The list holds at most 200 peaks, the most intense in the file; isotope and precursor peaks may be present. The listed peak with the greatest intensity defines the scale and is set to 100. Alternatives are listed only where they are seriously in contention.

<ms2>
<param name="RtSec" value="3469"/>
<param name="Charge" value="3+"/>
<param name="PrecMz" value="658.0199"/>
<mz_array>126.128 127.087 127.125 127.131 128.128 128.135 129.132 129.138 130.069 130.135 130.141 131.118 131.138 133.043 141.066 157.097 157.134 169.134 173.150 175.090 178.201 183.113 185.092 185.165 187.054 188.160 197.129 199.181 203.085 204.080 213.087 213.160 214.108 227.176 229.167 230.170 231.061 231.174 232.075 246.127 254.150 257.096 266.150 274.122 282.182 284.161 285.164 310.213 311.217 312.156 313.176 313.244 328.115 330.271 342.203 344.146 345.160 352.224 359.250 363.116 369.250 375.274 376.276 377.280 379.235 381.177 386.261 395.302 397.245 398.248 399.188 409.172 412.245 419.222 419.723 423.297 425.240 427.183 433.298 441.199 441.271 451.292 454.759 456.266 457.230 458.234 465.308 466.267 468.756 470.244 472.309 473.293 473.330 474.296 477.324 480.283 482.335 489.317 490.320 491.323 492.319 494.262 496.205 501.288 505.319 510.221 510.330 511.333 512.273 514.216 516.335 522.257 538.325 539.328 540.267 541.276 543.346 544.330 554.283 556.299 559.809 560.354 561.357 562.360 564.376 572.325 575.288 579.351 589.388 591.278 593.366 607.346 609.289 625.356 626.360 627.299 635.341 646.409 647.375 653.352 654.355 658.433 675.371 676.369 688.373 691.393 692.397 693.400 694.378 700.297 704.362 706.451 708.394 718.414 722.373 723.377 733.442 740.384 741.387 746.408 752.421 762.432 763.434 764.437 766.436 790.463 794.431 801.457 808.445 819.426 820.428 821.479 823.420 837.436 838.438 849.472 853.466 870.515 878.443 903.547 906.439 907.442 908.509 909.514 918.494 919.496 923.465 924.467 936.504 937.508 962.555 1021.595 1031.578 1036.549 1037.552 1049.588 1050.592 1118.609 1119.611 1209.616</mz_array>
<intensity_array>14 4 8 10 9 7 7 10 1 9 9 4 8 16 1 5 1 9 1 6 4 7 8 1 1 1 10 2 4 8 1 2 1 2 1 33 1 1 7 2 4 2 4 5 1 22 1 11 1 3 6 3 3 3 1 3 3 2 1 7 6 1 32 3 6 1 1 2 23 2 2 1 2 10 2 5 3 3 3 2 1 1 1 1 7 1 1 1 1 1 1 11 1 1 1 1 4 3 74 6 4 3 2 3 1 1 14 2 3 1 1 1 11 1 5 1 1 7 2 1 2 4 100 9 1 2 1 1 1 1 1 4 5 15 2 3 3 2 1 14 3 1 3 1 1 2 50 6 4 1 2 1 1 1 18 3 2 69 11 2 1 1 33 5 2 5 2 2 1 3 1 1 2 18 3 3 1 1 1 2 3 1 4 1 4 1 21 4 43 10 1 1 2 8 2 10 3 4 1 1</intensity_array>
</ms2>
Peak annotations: 126.128 is tag reporter; 127.125 is tag reporter; 127.131 is tag reporter; 128.128 is tag reporter; 128.135 is tag reporter; 129.132 is tag reporter; 129.138 is tag reporter; 130.135 is tag reporter; 130.141 is tag reporter; 131.138 is tag reporter; 133.043 is immonium C(cam); 157.097 is a2; 169.134 is internal PV-CO; 175.090 is internal AM-CO; 185.092 is b2; 185.165 is internal VL-CO; 197.129 is internal PV; 199.181 is internal LL-CO; 203.085 is internal AM; 204.080 is internal C(cam)A-CO; 213.087 is internal DP; 213.160 is internal VL; 227.176 is internal LL; 230.170 is intact tag; 231.061 is internal DD; 231.174 is intact tag isotope; 232.075 is internal C(cam)A; 246.127 is internal LC(cam)-CO; 266.150 is b3-H2O; 274.122 is internal LC(cam); 284.161 is b3; 285.164 is b3 isotope; 310.213 is internal PVL; 311.217 is internal PVL isotope; 312.156 is internal DPV; 328.115 is internal DDP; 342.203 is internal LLD; 344.146 is internal LDD; 345.160 is internal LC(cam)A; 359.250 is y1-NH3; 363.116 is internal C(cam)AM; 369.250 is a4; 376.276 is y1; 377.280 is y1 isotope; 379.235 is b4-H2O; 397.245 is b4; 398.248 is b4 isotope; 423.297 is internal PVLL; 425.240 is internal DPVL; 427.183 is internal DDPV; 441.199 is internal LDDP; 441.271 is internal VLLD; 457.230 is internal LLDD; 458.234 is internal LLDD isotope; 470.244 is internal PVLC(cam); 472.309 is y2-H2O; 473.293 is y2-NH3; 474.296 is y2-NH3 isotope; 482.335 is a5; 490.320 is y2; 491.323 is y2 isotope; 492.319 is b5-H2O; 510.330 is b5; 511.333 is b5 isotope; 538.325 is internal PVLLD; 539.328 is internal PVLLD isotope; 543.346 is y3-H2O; 544.330 is y3-NH3; 561.357 is y3; 562.360 is y3 isotope; 607.346 is b6-H2O; 625.356 is b6; 626.360 is b6 isotope; 653.352 is internal PVLLDD; 654.355 is internal PVLLDD isotope; 675.371 is y4-NH3; 676.369 is y4-NH3 isotope; 692.397 is y4; 693.400 is y4 isotope; 722.373 is b7-H2O; 723.377 is b7-H2O isotope; 740.384 is b7; 741.387 is b7 isotope; 746.408 is y5-NH3; 763.434 is y5; 764.437 is y5 isotope; 819.426 is b8-H2O; 820.428 is b8-H2O isotope; 837.436 is b8; 838.438 is b8 isotope; 906.439 is y6-NH3; 907.442 is y6-NH3 isotope; 908.509 is a9; 909.514 is a9 isotope; 918.494 is b9-H2O; 919.496 is b9-H2O isotope; 923.465 is y6; 924.467 is y6 isotope; 936.504 is b9; 937.508 is b9 isotope; 1021.595 is a10; 1031.578 is b10-H2O; 1036.549 is y7; 1037.552 is y7 isotope; 1049.588 is b10; 1050.592 is b10 isotope; 1209.616 is b11
Proposed sequence: SPVLLDDPVLC(cam)AMANK(tmt), probability 99%
Theoretical neutral mass: 1971.0372 Da | Precursor error: +0.3 ppm | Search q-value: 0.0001 | From protein: 3-alpha-hydroxysteroid dehydrogenase type 1 (Akr1c14, Q91WT7) | Protein positions: 232-247 | Species: Mus musculus | Neutral mass: 1971.038 Da | Residues the ladder does not order: S1-P2

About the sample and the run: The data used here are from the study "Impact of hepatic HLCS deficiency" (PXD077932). The sample analysed here came from Mus musculus. Experimental condition: run type: fraction series; material: liver; genotype: Hlcs floxed; time: 24 h fasted; tmt mix: eGFP-injected control and iCre-injected Hlcs liver knockout; fraction: 1. Digestion of the proteins employed trypsin. Mass spectrometer Orbitrap Fusion Lumos, fragmentation HCD.